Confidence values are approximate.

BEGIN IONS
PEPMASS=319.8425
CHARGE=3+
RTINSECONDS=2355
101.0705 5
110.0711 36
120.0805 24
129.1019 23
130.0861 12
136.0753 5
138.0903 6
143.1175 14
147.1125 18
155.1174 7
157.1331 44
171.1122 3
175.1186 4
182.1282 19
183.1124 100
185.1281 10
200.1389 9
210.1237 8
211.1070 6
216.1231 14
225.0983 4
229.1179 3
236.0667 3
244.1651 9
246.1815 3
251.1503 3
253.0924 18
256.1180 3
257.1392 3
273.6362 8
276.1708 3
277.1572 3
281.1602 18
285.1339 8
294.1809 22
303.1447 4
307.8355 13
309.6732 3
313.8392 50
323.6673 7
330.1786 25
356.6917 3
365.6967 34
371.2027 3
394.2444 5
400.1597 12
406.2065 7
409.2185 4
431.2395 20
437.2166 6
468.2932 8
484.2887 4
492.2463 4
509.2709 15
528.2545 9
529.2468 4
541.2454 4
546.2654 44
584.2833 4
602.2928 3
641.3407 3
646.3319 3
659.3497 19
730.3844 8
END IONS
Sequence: QVALDHFK (high, 99%)
Modified residues: none | Formula: C44H68N12O12 | Theoretical neutral mass: 956.5080 Da | Mass error: -2.4 ppm | Intensity explained: 73% | Order taken from the database: Q1-V2
What each peak is:
| m/z | ion |
|---|---|
| 147.11 | y1 |
| 294.18 | y2 |
| 431.24 | y3 |
| 216.12 | y3 2+ |
| 546.27 | y4 |
| 273.64 | y4 2+ |
| 659.35 | y5 |
| 330.18 | y5 2+ |
| 730.38 | y6 |
| 365.70 | y6 2+ |
| 406.21 | b7 2+ |
| 129.10 | y1-H2O |
| 130.09 | y1-NH3 |
| 276.17 | y2-H2O |
| 277.16 | y2-NH3 |
| 528.25 | y4-H2O |
| 641.34 | y5-H2O |
| 356.69 | y6-H2O 2+ |
| 210.12 | b2-H2O |
| 211.11 | b2-NH3 |
| 281.16 | b3-H2O |
| 394.24 | b4-H2O |
| 509.27 | b5-H2O |
| 646.33 | b6-H2O |
| 323.67 | b6-H2O 2+ |
| 101.07 | a1 |
| 200.14 | a2 |
| 313.84 | precursor-H2O 3+ |
| 143.12 | internal-VA-CO |
| 157.13 | internal-AL-CO |
| 171.11 | internal-VA |
| 185.13 | internal-AL |
| 225.10 | internal-DH-CO |
| 229.12 | internal-LD |
| 253.09 | internal-DH |
| 257.14 | internal-HF-CO |
| 285.13 | internal-HF |
| 400.16 | internal-DHF |
| 437.22 | internal-ALDH |
| 110.07 | immonium H |
| 120.08 | immonium F |

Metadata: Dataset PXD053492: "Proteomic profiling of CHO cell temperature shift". The sample was taken from Cricetulus griseus. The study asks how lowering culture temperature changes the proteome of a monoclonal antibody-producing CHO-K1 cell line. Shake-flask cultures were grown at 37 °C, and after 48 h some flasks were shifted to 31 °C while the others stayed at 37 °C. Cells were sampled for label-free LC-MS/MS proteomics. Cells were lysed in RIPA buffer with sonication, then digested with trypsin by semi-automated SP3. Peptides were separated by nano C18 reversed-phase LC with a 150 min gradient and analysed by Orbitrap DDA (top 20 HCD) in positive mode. Conditions of this sample: strain: CHO-K1 (monoclonal antibody producing); material: cells; medium: SFM-II; treatment: 37 °C (no shift). Digestion of the proteins employed trypsin. Measured on Orbitrap Eclipse (HCD).